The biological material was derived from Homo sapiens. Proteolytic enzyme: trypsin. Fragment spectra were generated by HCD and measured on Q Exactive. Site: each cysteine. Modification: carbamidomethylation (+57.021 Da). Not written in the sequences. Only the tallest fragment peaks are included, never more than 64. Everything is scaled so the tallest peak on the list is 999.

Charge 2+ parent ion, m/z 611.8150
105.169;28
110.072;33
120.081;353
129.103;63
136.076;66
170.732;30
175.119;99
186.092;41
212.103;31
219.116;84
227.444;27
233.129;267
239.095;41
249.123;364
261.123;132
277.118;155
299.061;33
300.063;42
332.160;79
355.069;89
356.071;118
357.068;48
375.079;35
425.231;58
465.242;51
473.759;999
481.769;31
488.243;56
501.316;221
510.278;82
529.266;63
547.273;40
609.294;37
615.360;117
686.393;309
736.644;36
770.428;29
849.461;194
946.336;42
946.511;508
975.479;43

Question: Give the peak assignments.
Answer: 473.759 y8^2; 946.511 y8; 249.123 a2; 120.081 imm. F; 686.393 y6; 233.129 PY-28 internal; 501.316 y4; 849.461 y7; 277.118 b2; 261.123 PY internal; 615.360 y5; 175.119 y1; 332.160 PYA internal; 136.076 imm. Y; 529.266 y9-18^2; 425.231 y7^2; 465.242 y8-17^2; 212.103 NP internal

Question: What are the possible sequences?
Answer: FEPYANPTKR
How sure: very high